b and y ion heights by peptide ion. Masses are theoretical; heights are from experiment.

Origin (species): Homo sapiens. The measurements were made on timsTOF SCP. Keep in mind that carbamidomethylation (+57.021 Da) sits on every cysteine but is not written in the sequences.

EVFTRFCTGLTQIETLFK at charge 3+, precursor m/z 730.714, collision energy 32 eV
633.336 / 759 (b5) | 637.356 / 961 (y5) | 750.440 / 569 (y6) | 948.980 / 923 (b16++) | 979.546 / 493 (y8)
981.511 / 999 (y16++)

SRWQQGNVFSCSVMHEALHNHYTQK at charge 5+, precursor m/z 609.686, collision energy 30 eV
244.140 / 722 (b2) | 275.171 / 284 (y2) | 430.220 / 377 (b3) | 539.282 / 384 (y4) | 558.278 / 868 (b4)
686.337 / 838 (b5) | 689.337 / 999 (y11++) | 743.358 / 338 (b6) | 790.384 / 230 (y6) | 847.907 / 891 (y14++)
857.401 / 630 (b7) | 927.443 / 415 (y7) | 927.922 / 569 (y15++) | 956.470 / 430 (b8) | 971.438 / 92 (y16++)
1040.527 / 538 (y8) | 1111.564 / 638 (y9)

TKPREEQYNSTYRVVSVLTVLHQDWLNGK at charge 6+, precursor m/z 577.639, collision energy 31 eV
318.177 / 197 (y3) | 431.261 / 42 (y4) | 435.227 / 206 (b7++) | 499.246 / 999 (y8++) | 516.759 / 123 (b8++)
555.788 / 411 (y9++) | 605.322 / 247 (y10++) | 612.346 / 21 (b5) | 617.341 / 189 (y5) | 655.846 / 291 (y11++)
712.388 / 170 (y12++) | 732.367 / 189 (y6) | 741.389 / 118 (b6) | 749.352 / 116 (b12++) | 805.438 / 147 (y14++)
827.403 / 133 (b13++) | 860.426 / 116 (y7) | 869.448 / 114 (b7) | 997.485 / 77 (y8) | 1110.569 / 120 (y9)
1209.637 / 135 (y10)

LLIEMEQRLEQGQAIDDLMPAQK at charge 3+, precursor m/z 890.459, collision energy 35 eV
227.175 / 525 (b2) | 340.259 / 481 (b3) | 443.261 / 999 (y4) | 469.302 / 445 (b4) | 551.284 / 831 (y10++)
574.302 / 663 (y5) | 600.343 / 642 (b5) | 687.386 / 372 (y6) | 707.853 / 445 (y13++) | 729.385 / 430 (b6)
772.375 / 190 (y14++) | 784.909 / 678 (b13++) | 820.427 / 489 (b14++) | 906.967 / 627 (y16++) | 917.440 / 496 (y8)
970.997 / 80 (y17++) | 991.996 / 525 (b17++) | 1030.524 / 80 (y9) | 1035.518 / 613 (y18++) | 1048.538 / 846 (b18++)
1101.561 / 394 (y10) | 1114.058 / 518 (b19++) | 1165.559 / 467 (y20++) | 1229.620 / 350 (y11) | 1262.133 / 292 (b22++)

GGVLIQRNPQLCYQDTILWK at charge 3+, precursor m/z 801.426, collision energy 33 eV
214.119 / 177 (b3) | 327.203 / 779 (b4) | 333.192 / 295 (y2) | 362.727 / 11 (b7++) | 419.748 / 170 (b8++)
440.287 / 479 (b5) | 446.276 / 383 (y3) | 452.250 / 53 (y7++) | 468.275 / 167 (b9++) | 532.304 / 577 (b10++)
533.782 / 129 (y8++) | 559.360 / 92 (y4) | 568.345 / 150 (b6) | 588.846 / 665 (b11++) | 613.797 / 236 (y9++)
660.408 / 165 (y5) | 668.861 / 262 (b12++) | 670.339 / 216 (y10++) | 724.446 / 213 (b7) | 734.369 / 23 (y11++)
750.393 / 181 (b13++) | 775.435 / 364 (y6) | 782.895 / 761 (y12++) | 814.422 / 110 (b14++) | 838.489 / 801 (b8)
839.917 / 168 (y13++) | 871.936 / 76 (b15++) | 903.493 / 418 (y7) | 917.967 / 438 (y14++) | 922.460 / 86 (b16++)
935.542 / 70 (b9) | 979.002 / 127 (b17++) | 981.996 / 999 (y15++) | 1035.544 / 89 (b18++) | 1038.538 / 810 (y16++)
1063.601 / 170 (b10) | 1066.557 / 353 (y8) | 1095.080 / 287 (y17++) | 1128.583 / 98 (b19++) | 1144.615 / 40 (y18++)
1176.685 / 140 (b11) | 1226.587 / 402 (y9) | 1336.715 / 23 (b12) | 1339.672 / 120 (y10) | 1467.730 / 28 (y11)
1499.779 / 22 (b13) | 1564.783 / 22 (y12)

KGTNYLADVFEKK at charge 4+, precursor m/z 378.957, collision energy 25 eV
275.208 / 380 (y2) | 401.214 / 634 (b4) | 418.729 / 809 (y7++) | 551.319 / 999 (y4) | 564.278 / 238 (b5)
650.387 / 380 (y5) | 765.414 / 341 (y6) | 836.451 / 516 (y7)